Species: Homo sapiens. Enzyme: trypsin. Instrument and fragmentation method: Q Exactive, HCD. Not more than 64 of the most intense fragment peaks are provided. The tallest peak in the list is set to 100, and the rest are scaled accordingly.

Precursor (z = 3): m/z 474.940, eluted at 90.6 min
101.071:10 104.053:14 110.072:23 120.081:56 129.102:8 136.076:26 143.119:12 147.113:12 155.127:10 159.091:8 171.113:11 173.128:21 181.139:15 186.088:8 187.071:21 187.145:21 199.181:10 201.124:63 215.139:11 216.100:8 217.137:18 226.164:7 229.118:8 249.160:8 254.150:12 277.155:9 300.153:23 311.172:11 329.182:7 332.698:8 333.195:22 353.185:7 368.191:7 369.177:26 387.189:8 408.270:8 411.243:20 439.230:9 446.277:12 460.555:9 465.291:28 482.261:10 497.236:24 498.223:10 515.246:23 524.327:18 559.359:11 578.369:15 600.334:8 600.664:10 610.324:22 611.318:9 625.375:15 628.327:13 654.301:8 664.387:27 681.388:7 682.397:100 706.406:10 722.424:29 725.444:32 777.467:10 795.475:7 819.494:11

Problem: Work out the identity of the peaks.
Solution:
155.127 y1
226.164 y2
411.243 y4
524.327 y5
625.375 y6
682.397 y7
795.475 y8
216.100 b2
329.182 b3
515.246 b5
628.327 b6
664.387 y7-H2O
332.698 y7-H2O++
777.467 y8-H2O
446.277 y9-NH3++
311.172 b3-H2O
368.191 b4-H2O
369.177 b4-NH3
497.236 b5-H2O
498.223 b5-NH3
610.324 b6-H2O
101.071 a1
600.334 a6
143.119 internal LG-CO
171.113 internal LG
173.128 internal SL-CO
186.088 internal NA
187.071 internal GE
187.145 internal TL-CO
201.124 internal SL
215.139 internal TL
300.153 internal LGE
387.189 internal SLGE

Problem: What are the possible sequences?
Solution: QSLGELIGTLNAAK[Label:13C(6)15N(2)] (near certain)

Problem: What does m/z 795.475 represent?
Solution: mz=795.475; ion=y8; description=the last 8 residues (IGTLNAAK), charge 1+

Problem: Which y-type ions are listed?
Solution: y1, y2, y4, y5, y6, y7 and y8.

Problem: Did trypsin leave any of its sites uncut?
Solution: The peptide contains none.